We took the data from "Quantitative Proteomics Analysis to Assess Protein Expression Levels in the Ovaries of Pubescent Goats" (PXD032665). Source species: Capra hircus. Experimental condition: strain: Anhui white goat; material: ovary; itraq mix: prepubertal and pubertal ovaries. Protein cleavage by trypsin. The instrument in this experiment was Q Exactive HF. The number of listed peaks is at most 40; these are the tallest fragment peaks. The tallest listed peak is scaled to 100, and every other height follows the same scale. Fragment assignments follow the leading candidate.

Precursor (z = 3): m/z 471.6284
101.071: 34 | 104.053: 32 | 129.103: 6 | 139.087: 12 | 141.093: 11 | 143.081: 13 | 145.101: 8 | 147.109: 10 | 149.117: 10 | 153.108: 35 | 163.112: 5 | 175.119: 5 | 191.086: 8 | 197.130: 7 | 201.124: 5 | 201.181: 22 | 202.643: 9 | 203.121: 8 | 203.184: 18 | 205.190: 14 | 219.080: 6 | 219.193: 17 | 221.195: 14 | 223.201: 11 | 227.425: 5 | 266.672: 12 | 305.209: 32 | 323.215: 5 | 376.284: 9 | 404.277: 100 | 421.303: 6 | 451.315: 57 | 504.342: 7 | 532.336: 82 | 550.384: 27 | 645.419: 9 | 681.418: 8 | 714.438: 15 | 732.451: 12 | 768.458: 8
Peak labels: 451.315 -> y1 +K[+304.2054], 550.384 -> y2 +V, 681.418 -> y3 +M, 768.458 -> y4 +S, 404.277 -> b1 +[+304.2054]-V, 532.336 -> b2 +Q, 645.419 -> b3 +I, 732.451 -> b4 +S, 714.438 -> b4-H2O, 376.284 -> a1, 504.342 -> a2, 201.124 -> internal-IS, 219.080 -> internal-SM, 101.071 -> immonium Q, 104.053 -> immonium M, 305.209 -> cleaved tag
Rank 1: [+304.2054]-VQISMVK[+304.2054]
Conf.: secure
Modified residues: an iTRAQ 8-plex tag on the N-terminus and an iTRAQ 8-plex tag on K7
Calculated mass: 1411.8682 Da
Precursor error: -3.4 ppm
Share of listed intensity explained: 62%
Bond coverage: 6 of 6
Observed mass: 1411.863 Da
Residues the ladder does not order: none